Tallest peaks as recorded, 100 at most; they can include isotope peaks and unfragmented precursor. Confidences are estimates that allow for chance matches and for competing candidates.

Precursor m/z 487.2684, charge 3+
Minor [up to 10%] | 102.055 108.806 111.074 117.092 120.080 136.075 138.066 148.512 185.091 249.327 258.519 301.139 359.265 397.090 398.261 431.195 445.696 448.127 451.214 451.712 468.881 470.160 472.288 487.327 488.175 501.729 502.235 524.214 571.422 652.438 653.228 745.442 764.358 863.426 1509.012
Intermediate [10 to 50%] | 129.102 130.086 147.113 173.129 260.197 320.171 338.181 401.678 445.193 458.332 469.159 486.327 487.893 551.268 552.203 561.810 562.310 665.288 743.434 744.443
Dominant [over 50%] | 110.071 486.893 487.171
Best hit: SLHPDDSHIVVLK
Confidence: 0.99
Theoretical neutral mass: 1458.7831 Da; Precursor mass error: +0.2 ppm; Cleavages seen: 7 of 12; Neutral mass: 1458.783 Da
Fragment annotation:
147.113	y1
260.197	y2
359.265	y3
458.332	y4
571.422	y5
398.261	y7++
561.810	y10++
338.181	b3
665.288	b6
445.193	b8++
501.729	b9++
551.268	b10++
129.102	y1-H2O
130.086	y1-NH3
320.171	b3-H2O
173.129	a2
552.203	int. PDDSH
110.071	imm(H)
111.074	imm(H) M+1
445.696	b8++ M+1
502.235	b9++ M+1
562.310	y10++ M+1

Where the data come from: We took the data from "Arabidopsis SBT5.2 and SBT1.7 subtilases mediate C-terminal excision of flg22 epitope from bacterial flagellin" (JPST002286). Recorded for this sample: organism: Arabidopsis thaliana; strain: Columbia; material: native 2D gel piece of submerged culture medium; genotype: wild type; medium: B5 liquid medium with 1% sucrose; extract: in-gel Lys-C/trypsin digest. Digestion: trypsin. Note that the data were acquired on Q Exactive with HCD fragmentation.